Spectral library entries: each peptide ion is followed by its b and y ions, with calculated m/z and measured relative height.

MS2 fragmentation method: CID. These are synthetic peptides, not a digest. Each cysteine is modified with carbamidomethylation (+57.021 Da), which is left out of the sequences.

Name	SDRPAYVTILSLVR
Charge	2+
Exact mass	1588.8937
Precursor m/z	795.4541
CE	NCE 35
359.167:11.0 (b3)
474.303:2.0 (y4)
527.257:2.0 (b5)
587.388:3.0 (y5)
690.321:2.0 (b6)
694.425:100.0 (y12^2)
700.472:3.0 (y6)
801.519:6.0 (y7)
890.437:3.0 (b8)
900.588:8.0 (y8)
1003.521:3.0 (b9)
1063.651:7.0 (y9)
1116.605:3.0 (b10)
1134.688:2.0 (y10)
1203.637:2.0 (b11)
1231.741:39.0 (y11)
1316.721:3.0 (b12)
1387.842:2.0 (y12)
1415.789:6.0 (b13)

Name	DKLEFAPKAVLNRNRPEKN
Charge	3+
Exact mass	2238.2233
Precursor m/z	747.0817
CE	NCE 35
244.129:4.0 (b2)
322.180:3.0 (y5^2)
357.213:7.0 (b3)
390.198:1.0 (y3)
486.256:6.0 (b4)
487.251:3.0 (y4)
633.324:10.0 (b5)
643.352:2.0 (y5)
704.361:9.0 (b6)
719.916:6.0 (y12^2)
757.395:2.0 (y6)
768.442:20.0 (y13^2)
803.960:35.0 (y14^2)
877.495:51.0 (y15^2)
925.523:3.0 (b16^2)
942.016:100.0 (y16^2)
990.045:47.0 (b17^2)
998.558:94.0 (y17^2)
1000.546:3.0 (b9)

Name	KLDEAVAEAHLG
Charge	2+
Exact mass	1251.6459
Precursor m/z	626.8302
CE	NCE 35
242.186:2.0 (b2)
299.153:1.0 (y6^2)
326.182:5.0 (y3)
357.213:6.0 (b3)
397.219:12.0 (y4)
428.724:1.0 (b8^2)
464.243:2.0 (b9^2)
486.256:4.0 (b4)
526.262:6.0 (y5)
532.772:100.0 (b10^2)
557.293:5.0 (b5)
562.783:1.0 (y11^2)
589.314:85.0 (b11^2)
597.299:17.0 (y6)
656.361:12.0 (b6)
696.367:8.0 (y7)
727.398:7.0 (b7)
767.405:9.0 (y8)
856.441:20.0 (b8)
896.447:10.0 (y9)
927.478:31.0 (b9)
1011.474:14.0 (y10)
1064.537:7.0 (b10)
1124.558:14.0 (y11)

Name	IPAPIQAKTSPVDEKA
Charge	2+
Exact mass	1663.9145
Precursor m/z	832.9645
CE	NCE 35
282.181:5.0 (b3)
347.193:21.0 (y3)
379.234:5.0 (b4)
410.258:6.0 (b8^2)
462.219:12.0 (y4)
492.318:6.0 (b5)
523.280:2.0 (y10^2)
552.824:1.0 (b11^2)
561.288:3.0 (y5)
587.309:5.0 (y11^2)
602.358:4.0 (b12^2)
620.377:10.0 (b6)
643.851:2.0 (y12^2)
658.341:32.0 (y6)
659.872:23.0 (b13^2)
691.414:13.0 (b7)
692.378:94.0 (y13^2)
724.393:18.0 (b14^2)
727.896:52.0 (y14^2)
745.373:18.0 (y7)
776.422:99.0 (y15^2)
788.441:100.0 (b15^2)
819.509:12.0 (b8)
846.420:17.0 (y8)
920.556:7.0 (b9)
974.515:19.0 (y9)
1007.588:27.0 (b10)
1045.552:25.0 (y10)
1104.641:2.0 (b11)
1173.611:12.0 (y11)
1203.710:22.0 (b12)
1286.695:5.0 (y12)
1318.737:66.0 (b13)
1383.748:26.0 (y13)
1447.779:19.0 (b14)
1454.785:17.0 (y14)

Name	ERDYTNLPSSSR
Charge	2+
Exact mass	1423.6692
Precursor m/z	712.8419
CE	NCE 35
286.151:5.0 (b2)
349.183:2.0 (y3)
401.178:11.0 (b3)
436.215:2.0 (y4)
533.268:31.0 (y5)
564.241:2.0 (b4)
646.352:9.0 (y6)
648.321:100.0 (y11^2)
665.289:2.0 (b5)
760.395:8.0 (y7)
779.332:6.0 (b6)
861.442:8.0 (y8)
892.416:20.0 (b7)
1024.506:27.0 (y9)
1076.501:3.0 (b9)
1139.533:16.0 (y10)
1163.533:2.0 (b10)
1250.565:5.0 (b11)

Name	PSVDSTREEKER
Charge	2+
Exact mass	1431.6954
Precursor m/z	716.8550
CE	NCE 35
284.160:1.4 (b3)
304.162:4.3 (y2)
399.187:8.7 (b4)
432.257:26.1 (y3)
436.709:1.4 (b8^2)
474.249:2.9 (y7^2)
501.230:2.9 (b9^2)
517.765:100.0 (y8^2)
561.299:7.2 (y4)
575.278:1.4 (y9^2)
587.267:1.4 (b6)
624.813:7.2 (y10^2)
629.799:2.9 (b11^2)
668.329:11.6 (y11^2)
690.342:13.0 (y5)
743.368:7.2 (b7)
846.443:2.9 (y6)
872.411:10.1 (b8)
1001.453:26.1 (b9)
1034.522:4.3 (y8)
1129.548:8.7 (b10)
1258.591:30.4 (b11)

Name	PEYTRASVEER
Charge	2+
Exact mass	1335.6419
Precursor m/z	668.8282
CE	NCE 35
227.103:5.0 (b2)
304.162:60.0 (y2)
390.166:4.0 (b3)
423.725:1.0 (y7^2)
433.204:3.0 (y3)
474.249:3.0 (y8^2)
491.214:2.0 (b4)
517.251:3.0 (b9^2)
532.273:4.0 (y4)
555.781:63.0 (y9^2)
581.772:11.0 (b10^2)
619.305:11.0 (y5)
620.302:8.0 (y10^2)
647.315:37.0 (b5)
690.342:18.0 (y6)
718.352:1.0 (b6)
805.384:3.0 (b7)
846.443:2.0 (y7)
904.452:10.0 (b8)
1033.495:100.0 (b9)
1162.537:35.0 (b10)

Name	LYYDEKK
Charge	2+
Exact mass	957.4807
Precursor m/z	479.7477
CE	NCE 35
147.113:2.0 (y1)
275.208:19.0 (y2)
277.155:21.0 (b2)
341.674:4.0 (y5^2)
404.250:8.0 (y3)
406.695:6.0 (b6^2)
423.206:8.0 (y6^2)
440.218:3.0 (b3)
519.277:9.0 (y4)
555.245:5.0 (b4)
682.341:100.0 (y5)
684.288:20.0 (b5)
812.383:2.0 (b6)
845.404:11.0 (y6)

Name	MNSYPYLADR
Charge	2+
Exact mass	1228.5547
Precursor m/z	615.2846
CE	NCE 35
246.091:15.0 (b2)
290.146:2.0 (y2)
333.123:7.0 (b3)
361.183:5.0 (y3)
367.695:2.0 (y6^2)
474.267:3.0 (y4)
496.186:14.0 (b4)
549.764:3.0 (y9^2)
593.239:1.0 (b5)
637.330:3.0 (y5)
734.383:100.0 (y6)
756.302:1.0 (b6)
869.386:3.0 (b7)
897.446:17.0 (y7)
940.423:1.0 (b8)
984.479:30.0 (y8)
1055.450:1.0 (b9)
1098.521:5.0 (y9)

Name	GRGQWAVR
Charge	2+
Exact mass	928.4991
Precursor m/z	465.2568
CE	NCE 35
175.119:88.0 (y1)
214.130:16.0 (b2)
271.151:12.0 (b3)
274.187:16.0 (y2)
293.148:4.0 (b5^2)
328.667:16.0 (b6^2)
330.185:8.0 (y5^2)
345.224:20.0 (y3)
378.201:4.0 (b7^2)
399.210:28.0 (b4)
436.746:100.0 (y7^2)
531.304:32.0 (y4)
585.289:12.0 (b5)
656.326:60.0 (b6)
659.362:16.0 (y5)
716.384:88.0 (y6)
755.395:100.0 (b7)

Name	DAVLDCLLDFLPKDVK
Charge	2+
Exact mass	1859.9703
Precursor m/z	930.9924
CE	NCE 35
286.140:8.7 (b3)
361.208:17.4 (y3)
399.224:2.2 (b4)
481.271:2.2 (y8^2)
489.303:10.9 (y4)
514.251:10.9 (b5)
537.813:10.9 (y9^2)
586.356:100.0 (y5)
594.355:6.5 (y10^2)
674.281:19.6 (b6)
699.440:30.4 (y6)
731.884:30.4 (y12^2)
750.892:6.5 (b13^2)
787.365:45.7 (b7)
788.426:41.3 (y13^2)
808.405:13.0 (b14^2)
837.960:19.6 (y14^2)
846.508:95.7 (y7)
857.940:6.5 (b15^2)
873.479:60.9 (y15^2)
900.450:76.1 (b8)
961.535:52.2 (y8)
1015.477:32.6 (b9)
1074.619:45.7 (y9)
1162.545:45.7 (b10)
1187.703:19.6 (y10)
1275.629:41.3 (b11)
1347.734:37.0 (y11)
1372.682:4.3 (b12)
1462.761:10.9 (y12)
1500.777:8.7 (b13)
1575.845:10.9 (y13)
1615.804:34.8 (b14)
1714.872:23.9 (b15)

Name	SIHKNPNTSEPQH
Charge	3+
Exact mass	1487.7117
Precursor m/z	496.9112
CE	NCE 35
156.077:8.0 (y1)
201.123:4.0 (b2)
338.182:10.0 (b3)
339.190:2.0 (b6^2)
381.188:16.0 (y3)
396.212:4.0 (b7^2)
446.735:8.0 (b8^2)
455.207:10.0 (y8^2)
466.277:2.0 (b4)
554.773:14.0 (b10^2)
576.276:30.0 (y10^2)
580.320:6.0 (b5)
597.263:12.0 (y5)
603.299:2.0 (b11^2)
644.805:100.0 (y11^2)
667.328:48.0 (b12^2)
698.310:8.0 (y6)
909.406:2.0 (y8)

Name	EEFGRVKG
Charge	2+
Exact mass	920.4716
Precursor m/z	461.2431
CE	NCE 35
204.134:17.5 (y2)
258.666:4.1 (y5^2)
259.092:30.9 (b2)
303.203:7.2 (y3)
332.200:53.6 (y6^2)
359.680:8.2 (b6^2)
396.722:36.1 (y7^2)
406.161:7.2 (b3)
423.727:21.7 (b7^2)
516.325:34.0 (y5)
619.283:5.2 (b5)
663.394:100.0 (y6)
718.352:11.3 (b6)

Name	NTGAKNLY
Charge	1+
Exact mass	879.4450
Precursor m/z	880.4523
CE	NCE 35
273.119:4.0 (b3)
344.156:14.0 (b4)
409.208:2.0 (y3)
472.251:11.0 (b5)
537.303:16.0 (y4)
586.294:22.0 (b6)
608.340:6.0 (y5)
665.362:31.0 (y6)
699.378:100.0 (b7)
766.409:11.0 (y7)